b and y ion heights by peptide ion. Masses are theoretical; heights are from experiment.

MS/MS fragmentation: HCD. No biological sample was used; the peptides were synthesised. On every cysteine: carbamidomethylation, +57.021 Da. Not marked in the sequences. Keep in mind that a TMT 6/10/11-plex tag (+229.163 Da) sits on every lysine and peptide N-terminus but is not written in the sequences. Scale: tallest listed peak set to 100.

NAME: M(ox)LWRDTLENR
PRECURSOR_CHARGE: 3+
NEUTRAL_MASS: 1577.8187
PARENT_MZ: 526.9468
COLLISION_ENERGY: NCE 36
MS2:
175.119 <42%> y1,
289.162 <100%> y2,
377.206 <10%> b1,
416.739 <4%> b4^2+,
418.204 <23%> y3,
452.236 <3%> y7^2+,
474.252 <7%> b5^2+,
490.290 <19%> b2,
524.776 <7%> b6^2+,
531.289 <28%> y4,
545.275 <12%> y8^2+,
581.318 <7%> b7^2+,
601.817 <22%> y9^2+,
632.336 <49%> y5,
645.839 <19%> b8^2+,
676.369 <4%> b3,
702.861 <7%> b9^2+,
747.363 <45%> y6,
1202.628 <1%> y9

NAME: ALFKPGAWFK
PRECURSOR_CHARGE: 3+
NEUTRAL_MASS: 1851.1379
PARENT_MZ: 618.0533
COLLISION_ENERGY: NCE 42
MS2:
301.207 <58%> b1,
376.276 <87%> y1,
414.291 <48%> b2,
459.812 <22%> b4^2+,
523.344 <58%> y2,
561.360 <32%> b3,
572.368 <25%> b7^2+,
646.400 <11%> y7^2+,
665.408 <21%> b8^2+,
709.423 <25%> y3,
719.934 <11%> y8^2+,
780.461 <17%> y4,
837.482 <14%> y5,
918.618 <11%> b4,
934.535 <100%> y6

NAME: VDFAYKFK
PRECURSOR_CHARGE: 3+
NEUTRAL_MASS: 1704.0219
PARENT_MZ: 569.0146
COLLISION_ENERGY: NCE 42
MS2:
329.239 <33%> b1,
376.276 <47%> y1,
440.805 <7%> y3^2+,
444.266 <100%> b2,
522.336 <13%> y4^2+,
523.344 <58%> y2,
557.855 <15%> y5^2+,
591.334 <27%> b3,
591.850 <10%> b6^2+,
631.389 <42%> y6^2+,
662.371 <40%> b4,
688.903 <25%> y7^2+,
825.434 <23%> b5,
880.602 <7%> y3,
1043.665 <5%> y4

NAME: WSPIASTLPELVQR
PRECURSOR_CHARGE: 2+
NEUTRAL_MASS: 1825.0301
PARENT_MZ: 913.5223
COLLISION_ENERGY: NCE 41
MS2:
175.119 <62%> y1,
303.178 <14%> y2,
402.246 <11%> y3,
416.250 <100%> b1,
503.282 <75%> b2,
515.330 <50%> y4,
600.334 <6%> b3,
644.373 <3%> y5,
713.418 <31%> b4,
741.425 <41%> y6,
784.456 <23%> b5,
854.509 <15%> y7,
871.488 <16%> b6,
955.557 <14%> y8,
972.535 <19%> b7,
1042.589 <17%> y9,
1085.619 <12%> b8,
1113.626 <22%> y10,
1226.710 <6%> y11,
1311.715 <4%> b10,
1323.763 <42%> y12,
1410.795 <25%> y13

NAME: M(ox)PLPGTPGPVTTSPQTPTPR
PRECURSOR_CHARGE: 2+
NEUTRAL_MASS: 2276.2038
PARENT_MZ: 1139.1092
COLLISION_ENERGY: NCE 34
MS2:
272.172 <9%> y2,
377.206 <100%> b1,
470.272 <19%> y4,
474.258 <9%> b2,
571.320 <5%> y5,
587.342 <58%> b3,
641.344 <5%> y12^2+,
718.381 <23%> y14^2+,
741.417 <5%> b5,
768.904 <5%> y15^2+,
796.431 <21%> y7,
842.464 <21%> b6,
845.942 <23%> y17^2+,
883.463 <9%> y8,
902.484 <2%> y18^2+,
951.010 <9%> y19^2+,
984.511 <7%> y9,
1281.680 <7%> y12,
1338.701 <5%> y13,
1435.754 <44%> y14,
1690.876 <23%> y17,
1901.013 <5%> y19

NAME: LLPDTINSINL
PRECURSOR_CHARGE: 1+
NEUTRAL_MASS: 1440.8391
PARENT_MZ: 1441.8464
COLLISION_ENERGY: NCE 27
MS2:
343.254 <26%> b1,
456.338 <100%> b2,
553.391 <2%> b3,
560.304 <3%> y5,
668.418 <97%> b4,
769.466 <34%> b5,
882.550 <71%> b6,
986.515 <56%> y9,
996.593 <45%> b7,
1083.625 <49%> b8,
1099.599 <28%> y10,
1196.709 <90%> b9,
1310.752 <64%> b10

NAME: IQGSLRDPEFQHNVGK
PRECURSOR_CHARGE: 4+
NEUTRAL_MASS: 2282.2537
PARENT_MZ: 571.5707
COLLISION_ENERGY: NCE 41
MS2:
343.254 <15%> b1,
376.276 <16%> y1,
392.237 <6%> y5^2+,
433.297 <100%> y2,
442.779 <9%> b6^2+,
471.313 <8%> b2,
500.293 <58%> b7^2+,
528.334 <6%> b3,
532.366 <51%> y3,
546.625 <3%> b12^3+,
548.819 <6%> b8^2+,
584.639 <4%> b13^3+,
613.341 <88%> b9^2+,
615.366 <9%> b4,
642.849 <2%> y9^2+,
646.409 <37%> y4,
686.875 <35%> b10^2+,
728.450 <4%> b5,
750.904 <54%> b11^2+,
783.467 <5%> y5,
819.433 <2%> b12^2+,
876.455 <1%> b13^2+,
999.578 <2%> b7,
1225.674 <2%> b9,
1372.742 <2%> b10

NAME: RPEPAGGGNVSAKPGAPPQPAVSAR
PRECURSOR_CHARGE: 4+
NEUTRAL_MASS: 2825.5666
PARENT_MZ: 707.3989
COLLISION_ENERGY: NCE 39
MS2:
175.119 <16%> y1,
193.639 <1%> b1^2+,
246.156 <4%> y2,
300.677 <9%> y6^2+,
306.687 <43%> b3^2+,
333.188 <10%> y3,
355.213 <6%> b4^2+,
386.271 <16%> b1,
390.732 <7%> b5^2+,
413.233 <11%> y8^2+,
419.243 <4%> b6^2+,
432.257 <10%> y4,
447.753 <4%> b7^2+,
461.759 <65%> y9^2+,
476.264 <10%> b8^2+,
483.324 <2%> b2,
503.294 <10%> y5,
533.286 <61%> b9^2+,
554.988 <7%> y15^3+,
560.658 <92%> b13^3+,
574.315 <5%> y12^2+,
582.820 <26%> b10^2+,
600.346 <100%> y6,
612.016 <34%> b15^3+,
626.025 <4%> y17^3+,
635.695 <88%> b16^3+,
661.854 <15%> b12^2+,
668.046 <10%> b17^3+,
728.405 <12%> y7,
743.083 <12%> b19^3+,
752.943 <10%> y13^2+,
780.457 <3%> b5,
788.462 <8%> y14^2+,
825.458 <54%> y8,
831.978 <29%> y15^2+,
840.483 <42%> b13^2+,
881.512 <4%> y16^2+,
917.520 <19%> b15^2+,
922.510 <71%> y9,
938.534 <4%> y17^2+,
951.521 <5%> b8,
953.039 <38%> b16^2+,
993.548 <5%> y10,
995.555 <3%> y19^2+,
1024.066 <4%> y20^2+,
1050.569 <11%> y11,
1065.564 <13%> b9,
1108.111 <7%> y22^2+,
1114.121 <7%> b19^2+,
1147.622 <67%> y12,
1164.632 <4%> b10,
1251.664 <2%> b11,
1322.701 <4%> b12

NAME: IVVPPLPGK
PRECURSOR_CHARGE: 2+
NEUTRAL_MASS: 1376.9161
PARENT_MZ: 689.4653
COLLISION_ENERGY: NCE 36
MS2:
343.254 <36%> b1,
376.276 <22%> y1,
419.273 <28%> y6^2+,
442.323 <73%> b2,
530.350 <51%> y3,
541.391 <73%> b3,
638.444 <5%> b4,
643.434 <5%> y4,
740.487 <13%> y5,
837.540 <100%> y6,
936.608 <8%> y7

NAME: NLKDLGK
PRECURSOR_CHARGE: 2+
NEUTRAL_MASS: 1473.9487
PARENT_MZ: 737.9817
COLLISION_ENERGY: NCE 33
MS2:
344.213 <15%> b1,
376.276 <46%> y1,
433.297 <18%> y2,
457.297 <9%> b2,
465.295 <22%> b4^2+,
546.381 <100%> y3,
566.379 <23%> y6^2+,
661.408 <25%> y4,
814.555 <22%> b3,
929.582 <100%> b4,
1018.666 <17%> y5,
1042.666 <11%> b5,
1131.750 <11%> y6

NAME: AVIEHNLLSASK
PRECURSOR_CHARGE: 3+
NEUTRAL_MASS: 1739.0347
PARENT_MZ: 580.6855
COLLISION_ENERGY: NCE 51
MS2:
301.207 <50%> b1,
367.734 <2%> y5^2+,
376.276 <12%> y1,
390.234 <24%> b5^2+,
400.276 <96%> b2,
447.256 <8%> b6^2+,
463.308 <15%> y2,
481.298 <2%> y7^2+,
513.360 <65%> b3,
534.345 <8%> y3,
621.377 <16%> y4,
642.402 <100%> b4,
734.461 <5%> y5,
779.461 <2%> b5

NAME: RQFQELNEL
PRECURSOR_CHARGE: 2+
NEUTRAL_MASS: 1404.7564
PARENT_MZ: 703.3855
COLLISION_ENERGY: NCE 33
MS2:
132.102 <3%> y1,
261.145 <2%> y2,
375.187 <4%> y3,
386.271 <7%> b1,
395.232 <11%> b4^2+,
459.753 <60%> b5^2+,
514.330 <2%> b2,
516.295 <28%> b6^2+,
573.317 <78%> b7^2+,
637.838 <100%> b8^2+,
661.398 <4%> b3,
789.457 <5%> b4,
918.500 <19%> b5,
1031.583 <13%> b6,
1145.626 <12%> b7